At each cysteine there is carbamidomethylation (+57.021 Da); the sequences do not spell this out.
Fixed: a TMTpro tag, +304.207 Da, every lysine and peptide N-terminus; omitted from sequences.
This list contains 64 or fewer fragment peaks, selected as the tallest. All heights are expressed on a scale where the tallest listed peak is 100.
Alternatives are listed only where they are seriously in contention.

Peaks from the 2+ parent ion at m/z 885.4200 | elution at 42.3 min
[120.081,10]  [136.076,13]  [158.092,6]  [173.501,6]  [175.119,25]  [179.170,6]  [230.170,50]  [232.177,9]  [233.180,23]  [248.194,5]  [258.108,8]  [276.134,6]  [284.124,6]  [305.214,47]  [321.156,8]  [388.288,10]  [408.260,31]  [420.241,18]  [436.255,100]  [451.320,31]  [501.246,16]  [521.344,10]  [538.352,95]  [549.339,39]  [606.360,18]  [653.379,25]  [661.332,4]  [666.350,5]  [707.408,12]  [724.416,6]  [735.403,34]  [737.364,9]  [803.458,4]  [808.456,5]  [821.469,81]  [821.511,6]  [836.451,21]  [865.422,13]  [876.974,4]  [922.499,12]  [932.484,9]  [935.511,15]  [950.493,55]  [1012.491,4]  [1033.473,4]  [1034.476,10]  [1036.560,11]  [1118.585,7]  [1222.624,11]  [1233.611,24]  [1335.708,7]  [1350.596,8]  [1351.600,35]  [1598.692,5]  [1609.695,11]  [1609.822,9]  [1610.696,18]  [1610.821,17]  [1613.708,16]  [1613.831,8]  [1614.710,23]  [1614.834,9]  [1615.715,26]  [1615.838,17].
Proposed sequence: DSTEQFQEYYR
Estimated probability: 0.90
Other possibilities: none
Modifications: only the fixed ones | Formula: C72[13C]7H113N17[15N]2O27 | Theoretical neutral mass: 1768.8229 Da | Explained intensity: 15% | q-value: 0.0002 | From protein: WD repeat domain 47 (Wdr47, G3V9M3) | Position in protein: 430-440 | Observed mass: 1768.825 Da
Peak labels:
[120.081,10](immonium F)  [136.076,13](immonium Y)  [158.092,6](y(1)-NH3)  [173.501,6](?)  [175.119,25](y(1))  [179.170,6](?)  [230.170,50](?)  [232.177,9](?)  [233.180,23](?)  [248.194,5](?)  [258.108,8](?)  [276.134,6](?)  [284.124,6](?)  [305.214,47](cleaved tag)  [321.156,8](y(2)-NH3)  [388.288,10](?)  [408.260,31](?)  [420.241,18](b(1))  [436.255,100](?)  [451.320,31](?)  [501.246,16](y(3))  [521.344,10](?)  [538.352,95](?)  [549.339,39](?)  [606.360,18](?)  [653.379,25](?)  [661.332,4](?)  [666.350,5](?)  [707.408,12](?)  [724.416,6](?)  [735.403,34](?)  [737.364,9](b(4))  [803.458,4](?)  [808.456,5](?)  [821.469,81](?)  [821.511,6](?)  [836.451,21](?)  [865.422,13](b(5))  [876.974,4](?)  [922.499,12](?)  [932.484,9](?)  [935.511,15](?)  [950.493,55](?)  [1012.491,4](b(6))  [1033.473,4](y(7))  [1034.476,10](?)  [1036.560,11](?)  [1118.585,7](?)  [1222.624,11](?)  [1233.611,24](?)  [1335.708,7](?)  [1350.596,8](y(10))  [1351.600,35](?)  [1598.692,5](?)  [1609.695,11](?)  [1609.822,9](?)  [1610.696,18](?)  [1610.821,17](?)  [1613.708,16](?)  [1613.831,8](?)  [1614.710,23](?)  [1614.834,9](?)  [1615.715,26](?)  [1615.838,17](?).

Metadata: In terms of species, the sample is from Rattus norvegicus. Conditions of this sample: material: whole brain. The protein sample was treated with trypsin for digestion. Instrument: Orbitrap Fusion (fragmentation by HCD).